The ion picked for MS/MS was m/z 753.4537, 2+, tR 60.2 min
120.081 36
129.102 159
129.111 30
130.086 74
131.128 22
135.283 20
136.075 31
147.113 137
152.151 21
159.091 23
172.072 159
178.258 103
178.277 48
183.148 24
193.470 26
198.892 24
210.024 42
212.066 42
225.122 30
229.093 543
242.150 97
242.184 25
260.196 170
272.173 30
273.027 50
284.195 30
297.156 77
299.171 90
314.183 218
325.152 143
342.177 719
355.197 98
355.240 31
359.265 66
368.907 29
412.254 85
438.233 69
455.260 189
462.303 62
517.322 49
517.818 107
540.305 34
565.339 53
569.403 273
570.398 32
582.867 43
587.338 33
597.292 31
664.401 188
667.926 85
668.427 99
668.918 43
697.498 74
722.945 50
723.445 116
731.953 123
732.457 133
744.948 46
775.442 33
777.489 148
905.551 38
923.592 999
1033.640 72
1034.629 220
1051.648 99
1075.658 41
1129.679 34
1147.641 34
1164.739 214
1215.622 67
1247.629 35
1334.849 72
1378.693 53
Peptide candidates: {"[+43.0058]-QGLLQPEKPIVLK": "more likely than not", "[+43.0058]-QGILQPEKPIVLK": "less likely"}
Mass alone cannot separate the I and L versions.
Fragment ions under the best match:
ion	m/z
y1-H2O	129.102
y1-NH3	130.086
y1	147.113
b1	172.072
b2-NH3	212.066
b2	229.093
internal LQ	242.150
y2-H2O	242.184
y2	260.196
internal GLL	284.195
a3	314.183
b3-NH3	325.152
b3	342.177
internal PEK	355.197
y3	359.265
internal GLLQ	412.254
b4-NH3	438.233
b4	455.260
y8++	462.303
y9-H2O++	517.322
y9-NH3++	517.818
y5	569.403
y10++	582.867
internal PEKPIV	664.401
y12++	667.926
y12++ isotope	668.427
y6	697.498
precursor-NH3++	744.948
y8	923.592
y9-H2O	1033.640
y9-NH3	1034.629
y9	1051.648
b10	1147.641
y10	1164.739
y12	1334.849

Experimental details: In terms of species, the sample is from Mus musculus. The study profiles the protein composition of 80S monosomes purified from nine adult mouse tissues to look for tissue-specific ribosome heterogeneity. It also profiles testes at 1, 2, 3 and 4 weeks after birth to follow ribosome composition during testis development. 80S monosomes isolated; proteins extracted in urea buffer, trypsin digested, desalted on tC18 Sep-Pak; nanoLC (Easy-nLC 1200, PepMap C18 trap and 25 cm analytical column) coupled to Orbitrap Fusion Lumos. Conditions of this sample: material: liver; time: adult; extract: 80S ribosome (monosome) proteins. The protease used was trypsin. Tandem mass spectra were obtained on Orbitrap Fusion Lumos by means of HCD fragmentation.